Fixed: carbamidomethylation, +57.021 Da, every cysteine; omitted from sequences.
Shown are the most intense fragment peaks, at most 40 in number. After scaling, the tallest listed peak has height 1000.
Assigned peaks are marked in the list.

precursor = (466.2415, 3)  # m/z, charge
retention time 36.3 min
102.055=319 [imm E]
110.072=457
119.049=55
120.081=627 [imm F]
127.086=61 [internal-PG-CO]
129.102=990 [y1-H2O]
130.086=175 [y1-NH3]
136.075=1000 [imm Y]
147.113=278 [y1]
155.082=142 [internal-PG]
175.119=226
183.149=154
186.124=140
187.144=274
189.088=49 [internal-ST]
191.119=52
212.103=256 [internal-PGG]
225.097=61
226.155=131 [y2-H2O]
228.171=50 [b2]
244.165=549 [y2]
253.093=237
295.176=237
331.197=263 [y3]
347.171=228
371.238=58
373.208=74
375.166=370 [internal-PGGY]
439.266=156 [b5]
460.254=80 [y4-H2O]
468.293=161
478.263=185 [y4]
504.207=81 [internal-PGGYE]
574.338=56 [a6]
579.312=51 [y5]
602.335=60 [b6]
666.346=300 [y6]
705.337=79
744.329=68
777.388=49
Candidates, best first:
* KVPGGYESTFSPK (0.99)
Molecular formula: C64H97N15O20; Monoisotopic mass: 1395.7034 Da; Precursor error: -0.5 ppm; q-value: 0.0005; Measured neutral mass: 1395.703 Da; Order taken from the database: K1-V2, P3-G5

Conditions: Derived from Dreissena polymorpha. Proteins were digested with trypsin. Acquisition instrument: Q Exactive HF.